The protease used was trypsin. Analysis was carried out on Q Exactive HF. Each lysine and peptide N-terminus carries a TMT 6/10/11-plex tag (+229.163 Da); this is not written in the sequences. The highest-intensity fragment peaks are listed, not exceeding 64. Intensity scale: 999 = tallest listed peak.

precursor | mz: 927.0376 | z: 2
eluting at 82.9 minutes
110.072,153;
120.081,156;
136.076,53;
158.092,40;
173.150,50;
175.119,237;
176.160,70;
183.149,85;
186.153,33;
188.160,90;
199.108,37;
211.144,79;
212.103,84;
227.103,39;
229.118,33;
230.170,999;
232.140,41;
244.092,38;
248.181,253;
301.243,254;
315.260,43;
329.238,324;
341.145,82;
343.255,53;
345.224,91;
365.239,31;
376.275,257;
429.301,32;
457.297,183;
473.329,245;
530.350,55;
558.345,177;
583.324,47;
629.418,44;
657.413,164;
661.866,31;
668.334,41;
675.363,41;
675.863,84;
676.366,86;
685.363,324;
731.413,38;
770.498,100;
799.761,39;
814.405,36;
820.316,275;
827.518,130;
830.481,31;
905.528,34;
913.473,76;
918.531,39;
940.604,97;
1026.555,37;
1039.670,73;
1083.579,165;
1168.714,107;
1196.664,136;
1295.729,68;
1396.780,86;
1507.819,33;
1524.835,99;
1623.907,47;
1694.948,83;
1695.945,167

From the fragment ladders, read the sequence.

The 2+ precursor at m/z 927.0376 corresponds to a neutral mass of 1852.061 Da.

From the C-terminus, the y series, with water plus one proton (19.018) as its origin:
y1 175.119: +156.101 = R
y2 232.140: +57.021 = G
y3 345.224: +113.084 = L/I
y? 685.363: +340.139 = a stretch of undetermined residues
y? 814.405: +129.042 = E
y? 913.473: +99.068 = V
y? 1026.555: +113.082 = L/I
y? 1083.579: +57.024 = G
y? 1196.664: +113.085 = L/I
y? 1295.729: +99.065 = V
y? 1396.780: +101.051 = T
y? 1524.835: +128.055 = Q
Beyond the last y ion, up to the whole peptide (MH+): 328.23 = V with the terminal +229.16

b series, N-terminal residue first, counted from a proton (1.007):
b1 329.238: +328.231 = V with the terminal +229.16
b2 457.297: +128.059 = Q
b3 558.345: +101.048 = T
b4 657.413: +99.068 = V
b5 770.498: +113.085 = L/I
b6 827.518: +57.020 = G
b7 940.604: +113.086 = L/I
b8 1039.670: +99.066 = V
b9 1168.714: +129.044 = E

Sequence with mass gaps: VQTVLGLVE<gap 340.139>LGR. Each L may be isoleucine.

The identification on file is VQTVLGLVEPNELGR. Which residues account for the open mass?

340.139 = PNE (calculated 340.138)
Calculated mass 1852.062 Da; observed 1852.061 Da.

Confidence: 0.99
Marked peaks: y1-NH3 (158.092), y1 (175.119), int EP-CO (199.108), int PN (212.103), int EP (227.103), int VE (229.118), cleaved tag (230.170), y2 (232.140), int NE (244.092), a1 (301.243), b1 (329.238), int EPN (341.145), y3 (345.224), a2 (429.301), b2 (457.297), a3 (530.350), b3 (558.345), a4 (629.418), b4 (657.413), y6-NH3 (668.334), y6 (685.363), b5 (770.498), y7 (814.405), b6 (827.518), y8 (913.473), p-NH3^2 (918.531), b7 (940.604), y9 (1026.555), b8 (1039.670), y10 (1083.579), b9 (1168.714), y11 (1196.664), y12 (1295.729), y13 (1396.780), y14-NH3 (1507.819), y14 (1524.835)